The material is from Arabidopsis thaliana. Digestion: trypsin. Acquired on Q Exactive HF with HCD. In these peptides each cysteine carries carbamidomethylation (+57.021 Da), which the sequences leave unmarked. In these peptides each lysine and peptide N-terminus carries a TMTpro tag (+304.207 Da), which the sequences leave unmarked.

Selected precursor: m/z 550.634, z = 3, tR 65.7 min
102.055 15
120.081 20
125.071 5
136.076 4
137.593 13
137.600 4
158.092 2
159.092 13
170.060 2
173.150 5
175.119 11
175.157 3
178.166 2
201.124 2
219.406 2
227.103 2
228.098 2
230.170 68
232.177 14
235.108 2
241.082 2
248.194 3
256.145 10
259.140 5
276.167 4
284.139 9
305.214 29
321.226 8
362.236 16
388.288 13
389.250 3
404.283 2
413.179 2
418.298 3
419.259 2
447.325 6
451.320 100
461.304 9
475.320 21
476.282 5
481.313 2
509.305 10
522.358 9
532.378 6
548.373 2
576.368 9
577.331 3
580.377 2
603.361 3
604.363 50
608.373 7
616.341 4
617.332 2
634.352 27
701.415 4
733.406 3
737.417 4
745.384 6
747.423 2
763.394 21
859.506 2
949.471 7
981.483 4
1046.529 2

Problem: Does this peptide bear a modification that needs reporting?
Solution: None.

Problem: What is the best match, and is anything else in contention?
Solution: GLEPWEGTSLTR (99%)

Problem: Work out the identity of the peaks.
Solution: 604.363: b3, 305.214: tag ion, 634.352: y6, 763.394: y7, 475.320: b2, 362.236: b1, 102.055: imm(E), 159.092: imm(W), 175.119: y1, 576.368: a3, 949.471: y8, 447.325: a2, 745.384: y7-H2O, 476.282: y4, 259.140: y2-NH3, 276.167: y2, 701.415: b4, 616.341: y6-H2O, 389.250: y3, 577.331: y5, 158.092: y1-NH3, 1046.529: y9, 413.179: EPW internal

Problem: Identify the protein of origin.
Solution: Hyperosmolality-gated Ca2+ permeable channel 3.1 (OSCA3.1, Q9C8G5), residues 45 to 56.

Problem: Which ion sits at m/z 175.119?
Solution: You are looking at y1 at m/z 175.119, which corresponds to the last residue (R), charge 1+.

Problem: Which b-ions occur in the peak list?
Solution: b1, b2, b3 and b4.